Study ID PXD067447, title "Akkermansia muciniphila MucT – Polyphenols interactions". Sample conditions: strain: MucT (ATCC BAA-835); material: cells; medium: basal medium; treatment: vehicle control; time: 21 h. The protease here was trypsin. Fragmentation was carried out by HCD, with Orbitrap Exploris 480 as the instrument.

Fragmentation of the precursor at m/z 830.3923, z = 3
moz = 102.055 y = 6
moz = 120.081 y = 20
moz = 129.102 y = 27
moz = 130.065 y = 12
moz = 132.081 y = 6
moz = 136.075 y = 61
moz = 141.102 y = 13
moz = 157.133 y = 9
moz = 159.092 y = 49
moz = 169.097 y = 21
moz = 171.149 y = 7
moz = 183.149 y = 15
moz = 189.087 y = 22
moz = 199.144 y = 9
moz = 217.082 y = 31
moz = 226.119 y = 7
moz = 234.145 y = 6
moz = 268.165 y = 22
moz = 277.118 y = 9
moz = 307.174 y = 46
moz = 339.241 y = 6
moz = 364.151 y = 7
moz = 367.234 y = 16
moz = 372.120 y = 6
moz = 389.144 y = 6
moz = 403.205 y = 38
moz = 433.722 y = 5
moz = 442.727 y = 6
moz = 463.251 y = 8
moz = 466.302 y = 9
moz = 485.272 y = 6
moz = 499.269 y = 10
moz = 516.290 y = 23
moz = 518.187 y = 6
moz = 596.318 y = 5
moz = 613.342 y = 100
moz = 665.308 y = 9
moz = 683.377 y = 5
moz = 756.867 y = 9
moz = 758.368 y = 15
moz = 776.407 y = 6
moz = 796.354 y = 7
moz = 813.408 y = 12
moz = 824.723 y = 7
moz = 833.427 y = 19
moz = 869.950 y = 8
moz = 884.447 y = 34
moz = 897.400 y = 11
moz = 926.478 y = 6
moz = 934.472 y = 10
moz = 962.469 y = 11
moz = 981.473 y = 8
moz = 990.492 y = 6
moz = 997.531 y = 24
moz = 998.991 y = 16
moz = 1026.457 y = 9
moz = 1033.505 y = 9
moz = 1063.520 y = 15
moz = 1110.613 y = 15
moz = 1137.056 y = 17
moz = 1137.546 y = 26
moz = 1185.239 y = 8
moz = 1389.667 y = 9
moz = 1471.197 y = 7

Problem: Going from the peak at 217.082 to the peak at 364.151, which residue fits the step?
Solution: The residue mass of phenylalanine (F) is 147.068, which matches the gap of 147.069.

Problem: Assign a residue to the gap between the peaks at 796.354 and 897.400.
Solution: They sit 101.046 apart, and that matches threonine (T) (residue mass 101.048).

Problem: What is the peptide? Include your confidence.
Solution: SEFEEELLKTEKETMSDASASK - confident, 99%

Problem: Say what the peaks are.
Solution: {"217.082": "b2", "129.102": "y1-H2O", "189.087": "a2", "120.081": "imm(F)", "1137.056": "y20++", "998.991": "y18++", "1063.520": "y19++", "758.368": "y20+++", "813.408": "y15++", "897.400": "y9", "934.472": "y17++", "665.308": "y7", "756.867": "y14++", "463.251": "y5", "869.950": "y16++", "364.151": "b3", "796.354": "y8", "824.723": "prec-NH3+++", "102.055": "imm(E)", "234.145": "y2"}